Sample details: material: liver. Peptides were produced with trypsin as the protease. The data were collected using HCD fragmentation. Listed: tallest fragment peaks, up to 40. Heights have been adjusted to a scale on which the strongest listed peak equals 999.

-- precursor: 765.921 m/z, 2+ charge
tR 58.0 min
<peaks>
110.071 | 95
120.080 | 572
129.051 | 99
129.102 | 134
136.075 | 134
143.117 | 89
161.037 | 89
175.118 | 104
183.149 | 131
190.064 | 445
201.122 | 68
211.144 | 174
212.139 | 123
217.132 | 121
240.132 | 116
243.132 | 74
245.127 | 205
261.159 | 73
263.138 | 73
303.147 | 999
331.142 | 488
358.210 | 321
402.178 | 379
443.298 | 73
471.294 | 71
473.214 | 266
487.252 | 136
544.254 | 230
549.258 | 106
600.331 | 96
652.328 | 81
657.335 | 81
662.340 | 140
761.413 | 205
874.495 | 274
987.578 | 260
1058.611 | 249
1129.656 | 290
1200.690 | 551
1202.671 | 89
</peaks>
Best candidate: [+57.0215]-C[+57.0215]LAAALIVLTESGR
Conf.: 0.60
Could also be: -
Observed mass: 1529.827 Da
Ion assignments:
303.147 a2
1200.690 y12
331.142 b2
190.064 a1
402.178 b3
1129.656 y11
874.495 y8
473.214 b4
987.578 y9
1058.611 y10
544.254 b5
761.413 y7
662.340 y6
549.258 y5
175.118 y1
657.335 b6